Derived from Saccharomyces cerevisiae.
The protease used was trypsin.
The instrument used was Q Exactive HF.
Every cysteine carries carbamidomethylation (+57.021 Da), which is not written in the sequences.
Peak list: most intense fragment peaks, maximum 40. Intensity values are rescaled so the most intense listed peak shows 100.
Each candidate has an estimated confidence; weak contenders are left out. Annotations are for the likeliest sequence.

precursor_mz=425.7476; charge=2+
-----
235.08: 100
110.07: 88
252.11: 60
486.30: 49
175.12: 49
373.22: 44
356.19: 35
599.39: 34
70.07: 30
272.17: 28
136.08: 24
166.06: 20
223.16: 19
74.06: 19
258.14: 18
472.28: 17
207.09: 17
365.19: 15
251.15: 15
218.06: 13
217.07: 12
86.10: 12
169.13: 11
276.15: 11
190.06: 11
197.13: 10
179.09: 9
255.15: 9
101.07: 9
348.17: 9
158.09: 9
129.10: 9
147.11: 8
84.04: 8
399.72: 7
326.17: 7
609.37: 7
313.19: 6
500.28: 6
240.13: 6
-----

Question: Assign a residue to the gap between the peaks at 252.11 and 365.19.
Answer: It works out to 113.08, which fits leucine or isoleucine (L/I) (residue mass 113.08).

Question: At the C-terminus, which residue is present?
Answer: R, that is, arginine.

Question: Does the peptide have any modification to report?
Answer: No, there is none to report.

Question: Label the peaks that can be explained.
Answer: {"175.12": "y(1) +R", "373.22": "y(3) +PT", "486.30": "y(4) +L", "599.39": "y(5) +L", "252.11": "b(2) +NH", "365.19": "b(3) +L", "158.09": "y(1)-NH3", "356.19": "y(3)-NH3", "235.08": "b(2)-NH3", "348.17": "b(3)-NH3", "223.16": "int. HL-CO", "251.15": "int. HL", "70.07": "immonium P", "74.06": "immonium T", "86.10": "immonium L/I", "110.07": "immonium H"}

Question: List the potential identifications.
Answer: NHLLPTR
Reliability: very likely, 95%
Alternatives: n/a